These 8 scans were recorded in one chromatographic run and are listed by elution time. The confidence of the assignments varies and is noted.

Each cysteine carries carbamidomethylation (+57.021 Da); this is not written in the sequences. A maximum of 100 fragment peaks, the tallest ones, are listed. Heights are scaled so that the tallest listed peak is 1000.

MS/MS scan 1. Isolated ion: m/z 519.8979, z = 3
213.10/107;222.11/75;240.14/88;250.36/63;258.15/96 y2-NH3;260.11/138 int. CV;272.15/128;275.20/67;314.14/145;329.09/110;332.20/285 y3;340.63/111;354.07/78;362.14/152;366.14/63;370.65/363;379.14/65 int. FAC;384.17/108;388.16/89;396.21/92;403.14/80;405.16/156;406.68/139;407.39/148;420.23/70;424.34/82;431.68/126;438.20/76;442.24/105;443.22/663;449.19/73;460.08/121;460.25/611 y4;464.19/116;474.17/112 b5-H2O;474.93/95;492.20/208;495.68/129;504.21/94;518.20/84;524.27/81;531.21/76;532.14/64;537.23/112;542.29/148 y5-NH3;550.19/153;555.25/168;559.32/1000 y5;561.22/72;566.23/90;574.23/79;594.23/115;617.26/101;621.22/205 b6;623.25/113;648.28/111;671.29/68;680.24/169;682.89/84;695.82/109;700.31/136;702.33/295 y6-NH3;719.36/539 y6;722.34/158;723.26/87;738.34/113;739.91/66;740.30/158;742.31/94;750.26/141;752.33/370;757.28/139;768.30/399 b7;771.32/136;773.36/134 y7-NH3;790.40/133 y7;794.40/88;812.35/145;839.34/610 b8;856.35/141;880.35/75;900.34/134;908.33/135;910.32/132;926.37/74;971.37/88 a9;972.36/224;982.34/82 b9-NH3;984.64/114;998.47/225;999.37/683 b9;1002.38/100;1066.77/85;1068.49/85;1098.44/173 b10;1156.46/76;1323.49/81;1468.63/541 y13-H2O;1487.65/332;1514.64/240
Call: AN[Ammonia-loss]GEHEFACVQGQK (speculative)
Neutral mass: 1556.672 Da

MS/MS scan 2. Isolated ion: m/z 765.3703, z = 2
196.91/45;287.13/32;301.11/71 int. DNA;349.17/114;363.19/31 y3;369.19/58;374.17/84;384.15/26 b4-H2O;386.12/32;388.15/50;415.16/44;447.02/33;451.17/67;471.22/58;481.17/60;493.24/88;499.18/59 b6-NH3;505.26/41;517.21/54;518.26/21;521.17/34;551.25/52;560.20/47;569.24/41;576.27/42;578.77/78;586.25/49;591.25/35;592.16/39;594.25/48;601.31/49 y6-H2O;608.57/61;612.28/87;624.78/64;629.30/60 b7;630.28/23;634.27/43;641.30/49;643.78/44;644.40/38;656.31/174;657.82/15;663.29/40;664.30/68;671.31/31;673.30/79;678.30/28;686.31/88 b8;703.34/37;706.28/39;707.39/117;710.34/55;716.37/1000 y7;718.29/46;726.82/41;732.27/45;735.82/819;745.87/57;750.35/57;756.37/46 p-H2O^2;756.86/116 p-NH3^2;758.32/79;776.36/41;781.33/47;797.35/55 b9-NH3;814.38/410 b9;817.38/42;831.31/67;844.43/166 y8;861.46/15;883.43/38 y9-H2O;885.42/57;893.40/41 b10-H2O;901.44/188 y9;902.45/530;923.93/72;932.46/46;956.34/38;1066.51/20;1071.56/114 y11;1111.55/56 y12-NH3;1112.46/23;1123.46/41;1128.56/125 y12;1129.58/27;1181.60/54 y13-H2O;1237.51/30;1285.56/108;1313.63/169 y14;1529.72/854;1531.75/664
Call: TDNAGGLGQPNAASTR (fair)
Neutral mass: 1528.726 Da

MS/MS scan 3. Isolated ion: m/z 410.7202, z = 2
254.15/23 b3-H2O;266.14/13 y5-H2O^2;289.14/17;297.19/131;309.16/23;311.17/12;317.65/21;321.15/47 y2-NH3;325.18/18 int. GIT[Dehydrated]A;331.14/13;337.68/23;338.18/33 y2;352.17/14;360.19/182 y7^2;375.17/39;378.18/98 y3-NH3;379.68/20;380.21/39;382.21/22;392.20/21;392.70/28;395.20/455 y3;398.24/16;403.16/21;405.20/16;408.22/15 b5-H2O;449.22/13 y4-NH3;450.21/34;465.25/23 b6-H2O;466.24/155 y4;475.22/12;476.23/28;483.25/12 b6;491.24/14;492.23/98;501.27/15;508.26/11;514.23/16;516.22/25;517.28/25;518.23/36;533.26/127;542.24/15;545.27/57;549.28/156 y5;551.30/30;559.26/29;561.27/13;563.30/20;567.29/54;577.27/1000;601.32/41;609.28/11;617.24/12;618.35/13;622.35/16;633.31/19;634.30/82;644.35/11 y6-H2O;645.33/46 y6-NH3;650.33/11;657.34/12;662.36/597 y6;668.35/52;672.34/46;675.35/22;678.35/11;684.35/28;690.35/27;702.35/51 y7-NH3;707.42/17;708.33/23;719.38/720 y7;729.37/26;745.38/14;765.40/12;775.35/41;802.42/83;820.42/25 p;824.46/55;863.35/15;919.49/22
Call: TGIT[Dehydrated]AGYR (good)
Chemical formula: C36H57N11O11
Precursor mass error: +2.4 ppm
Protein's organism: Flavobacterium johnsoniae
Neutral mass: 819.426 Da

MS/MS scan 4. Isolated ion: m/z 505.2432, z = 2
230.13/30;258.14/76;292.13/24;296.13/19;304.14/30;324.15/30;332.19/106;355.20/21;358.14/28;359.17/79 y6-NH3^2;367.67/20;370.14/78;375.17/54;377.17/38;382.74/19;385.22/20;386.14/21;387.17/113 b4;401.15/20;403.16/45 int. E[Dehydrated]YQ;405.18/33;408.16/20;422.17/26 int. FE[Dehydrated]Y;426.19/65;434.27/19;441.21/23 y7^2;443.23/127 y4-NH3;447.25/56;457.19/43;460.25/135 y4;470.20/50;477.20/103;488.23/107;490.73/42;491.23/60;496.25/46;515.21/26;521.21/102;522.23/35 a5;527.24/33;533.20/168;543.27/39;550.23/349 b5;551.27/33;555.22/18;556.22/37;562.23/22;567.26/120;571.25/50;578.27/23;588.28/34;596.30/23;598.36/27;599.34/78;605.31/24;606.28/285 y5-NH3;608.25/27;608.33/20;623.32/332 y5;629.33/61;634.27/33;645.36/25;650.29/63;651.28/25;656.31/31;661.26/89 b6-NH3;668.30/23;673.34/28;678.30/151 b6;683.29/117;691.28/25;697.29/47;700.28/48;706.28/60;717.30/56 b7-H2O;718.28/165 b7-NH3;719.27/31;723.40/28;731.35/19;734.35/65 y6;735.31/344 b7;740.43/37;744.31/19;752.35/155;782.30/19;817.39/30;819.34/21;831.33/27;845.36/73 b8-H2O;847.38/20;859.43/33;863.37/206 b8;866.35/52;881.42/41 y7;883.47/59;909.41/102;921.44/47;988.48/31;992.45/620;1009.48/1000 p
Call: GAFE[Dehydrated]YQGQK (tentative)
Neutral mass: 1008.472 Da

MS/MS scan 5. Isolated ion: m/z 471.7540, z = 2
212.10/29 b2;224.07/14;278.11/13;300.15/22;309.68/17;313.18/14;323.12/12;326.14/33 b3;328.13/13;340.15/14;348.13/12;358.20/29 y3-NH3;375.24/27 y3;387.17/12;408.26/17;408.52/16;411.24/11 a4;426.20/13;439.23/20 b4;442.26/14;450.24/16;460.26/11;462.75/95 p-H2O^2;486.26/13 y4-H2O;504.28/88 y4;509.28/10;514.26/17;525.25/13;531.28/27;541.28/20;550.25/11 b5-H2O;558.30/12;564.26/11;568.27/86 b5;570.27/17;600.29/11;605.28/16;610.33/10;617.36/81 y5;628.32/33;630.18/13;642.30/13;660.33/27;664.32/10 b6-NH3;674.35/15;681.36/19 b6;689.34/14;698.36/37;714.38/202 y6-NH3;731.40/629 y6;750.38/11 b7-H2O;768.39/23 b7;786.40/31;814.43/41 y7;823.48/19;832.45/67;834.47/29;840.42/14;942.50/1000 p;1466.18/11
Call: QT[Dehydrated]NLELSR (fair)
Neutral mass: 941.493 Da

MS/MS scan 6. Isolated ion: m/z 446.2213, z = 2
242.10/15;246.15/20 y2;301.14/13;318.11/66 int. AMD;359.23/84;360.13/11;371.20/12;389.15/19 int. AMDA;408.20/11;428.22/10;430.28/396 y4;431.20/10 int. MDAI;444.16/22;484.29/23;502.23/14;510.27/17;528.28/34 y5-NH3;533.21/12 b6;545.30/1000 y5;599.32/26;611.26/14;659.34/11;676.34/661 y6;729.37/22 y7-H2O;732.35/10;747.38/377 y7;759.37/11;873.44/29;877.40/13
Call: GSAMDAIAR (firm)
Chemical formula: C35H62N12O13S
Precursor mass error: +0.1 ppm
Protein's organism: Flavobacterium johnsoniae
Neutral mass: 890.428 Da

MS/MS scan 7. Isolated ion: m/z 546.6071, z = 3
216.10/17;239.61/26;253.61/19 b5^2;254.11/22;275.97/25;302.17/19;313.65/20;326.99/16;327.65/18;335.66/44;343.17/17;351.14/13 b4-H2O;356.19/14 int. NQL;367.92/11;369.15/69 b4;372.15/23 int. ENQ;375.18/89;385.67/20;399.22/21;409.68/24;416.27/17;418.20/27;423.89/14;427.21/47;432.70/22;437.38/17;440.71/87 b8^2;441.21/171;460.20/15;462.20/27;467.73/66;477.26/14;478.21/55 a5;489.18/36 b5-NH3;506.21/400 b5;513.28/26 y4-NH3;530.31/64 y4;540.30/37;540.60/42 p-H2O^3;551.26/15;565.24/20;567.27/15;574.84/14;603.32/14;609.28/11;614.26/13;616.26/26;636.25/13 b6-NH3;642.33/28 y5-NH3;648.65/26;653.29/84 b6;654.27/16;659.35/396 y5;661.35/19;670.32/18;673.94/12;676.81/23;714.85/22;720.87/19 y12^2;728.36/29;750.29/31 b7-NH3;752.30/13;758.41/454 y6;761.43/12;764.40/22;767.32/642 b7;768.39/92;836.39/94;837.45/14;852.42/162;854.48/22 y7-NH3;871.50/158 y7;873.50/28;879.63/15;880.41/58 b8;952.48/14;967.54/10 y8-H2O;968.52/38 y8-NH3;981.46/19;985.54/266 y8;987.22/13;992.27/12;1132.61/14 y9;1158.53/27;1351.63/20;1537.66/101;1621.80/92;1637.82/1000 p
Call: QS[Dehydrated]GNHFNIVENQLR (good)
Chemical formula: C70H108N24O22
Precursor mass error: -4.6 ppm
Protein's organism: Flavobacterium johnsoniae
Neutral mass: 1636.799 Da

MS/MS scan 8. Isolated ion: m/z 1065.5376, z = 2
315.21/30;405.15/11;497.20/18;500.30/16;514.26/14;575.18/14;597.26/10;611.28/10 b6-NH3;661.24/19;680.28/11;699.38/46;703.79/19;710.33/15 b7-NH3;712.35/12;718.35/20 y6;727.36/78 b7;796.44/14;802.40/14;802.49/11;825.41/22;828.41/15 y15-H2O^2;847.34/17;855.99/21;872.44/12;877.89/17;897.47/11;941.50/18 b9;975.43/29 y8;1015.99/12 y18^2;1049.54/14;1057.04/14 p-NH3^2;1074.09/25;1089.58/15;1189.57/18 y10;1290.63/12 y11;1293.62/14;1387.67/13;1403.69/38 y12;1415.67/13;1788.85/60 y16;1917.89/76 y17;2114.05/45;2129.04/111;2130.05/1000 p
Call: VIEN[Deamidated]GNVITTIQEDNNDIK (good)
Chemical formula: C89H148N24O36
Precursor mass error: +5.6 ppm
Protein's organism: Flavobacterium johnsoniae
Neutral mass: 2129.061 Da

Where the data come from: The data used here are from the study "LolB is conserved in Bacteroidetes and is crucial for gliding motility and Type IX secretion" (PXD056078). The sample analysed here came from Flavobacterium johnsoniae. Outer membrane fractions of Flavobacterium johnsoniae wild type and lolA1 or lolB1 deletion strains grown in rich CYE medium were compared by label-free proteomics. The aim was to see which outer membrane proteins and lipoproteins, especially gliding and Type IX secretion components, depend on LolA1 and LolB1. Proteolytic enzyme: trypsin. Acquisition instrument: timsTOF Pro.